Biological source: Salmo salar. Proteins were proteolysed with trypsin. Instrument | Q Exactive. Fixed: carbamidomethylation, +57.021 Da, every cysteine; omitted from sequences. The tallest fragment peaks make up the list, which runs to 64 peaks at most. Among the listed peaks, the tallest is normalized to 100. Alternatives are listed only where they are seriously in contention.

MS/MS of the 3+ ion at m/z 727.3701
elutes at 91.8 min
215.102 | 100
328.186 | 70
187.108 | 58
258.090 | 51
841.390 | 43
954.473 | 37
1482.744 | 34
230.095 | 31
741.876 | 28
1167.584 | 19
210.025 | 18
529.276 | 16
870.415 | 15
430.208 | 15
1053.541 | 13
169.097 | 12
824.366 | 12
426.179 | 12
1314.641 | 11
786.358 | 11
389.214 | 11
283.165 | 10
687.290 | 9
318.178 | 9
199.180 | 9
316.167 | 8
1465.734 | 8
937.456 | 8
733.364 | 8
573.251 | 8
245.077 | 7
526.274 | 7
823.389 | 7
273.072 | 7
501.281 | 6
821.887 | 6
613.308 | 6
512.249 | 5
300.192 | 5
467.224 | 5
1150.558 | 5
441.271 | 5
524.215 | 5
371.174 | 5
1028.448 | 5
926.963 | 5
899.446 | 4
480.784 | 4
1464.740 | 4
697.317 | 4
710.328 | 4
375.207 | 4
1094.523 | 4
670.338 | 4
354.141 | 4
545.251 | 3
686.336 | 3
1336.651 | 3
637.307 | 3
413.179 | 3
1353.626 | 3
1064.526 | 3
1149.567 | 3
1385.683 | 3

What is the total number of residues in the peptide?
21 amino acid residues.

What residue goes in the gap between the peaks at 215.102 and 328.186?
For a gap of 113.084, the match is leucine or isoleucine (L/I), with residue mass 113.084.

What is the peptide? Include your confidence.
1) DVILPCPAFNVINGGSHAGNK - 99%

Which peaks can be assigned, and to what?
m/z 215.10: b2
m/z 328.19: b3
m/z 187.11: a2
m/z 258.09: int PC
m/z 841.39: y9
m/z 954.47: y10
m/z 1482.74: y15
m/z 230.10: int PC-28
m/z 741.88: y15^2
m/z 1167.58: y12
m/z 529.28: int PAFNV
m/z 870.42: y17^2
m/z 430.21: int PAFN
m/z 1053.54: y11
m/z 169.10: int PA
m/z 824.37: y9-17
m/z 426.18: int PCPA
m/z 1314.64: y13
m/z 389.21: y4
m/z 687.29: int PCPAFN
m/z 318.18: y3
m/z 316.17: int PAF
m/z 937.46: y10-17
m/z 733.36: y15-17^2
m/z 573.25: int PCPAF
m/z 526.27: y5
m/z 823.39: y9-18
m/z 821.89: y16^2
m/z 613.31: y6
m/z 300.19: a3
m/z 1150.56: y12-17
m/z 441.27: b4
m/z 371.17: int LPC
m/z 926.96: y18^2
m/z 1464.74: y15-18
m/z 710.33: y8-17
m/z 1149.57: y12-18
m/z 1385.68: y14

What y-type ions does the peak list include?
y3, y4, y5, y6, y9, y10, y11, y12, y13, y14, y15, y16, y17 and y18.

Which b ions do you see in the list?
b2, b3 and b4.

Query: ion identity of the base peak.
m/z 215.102 corresponds to b2, i.e. the first 2 residues (DV), charge 1+.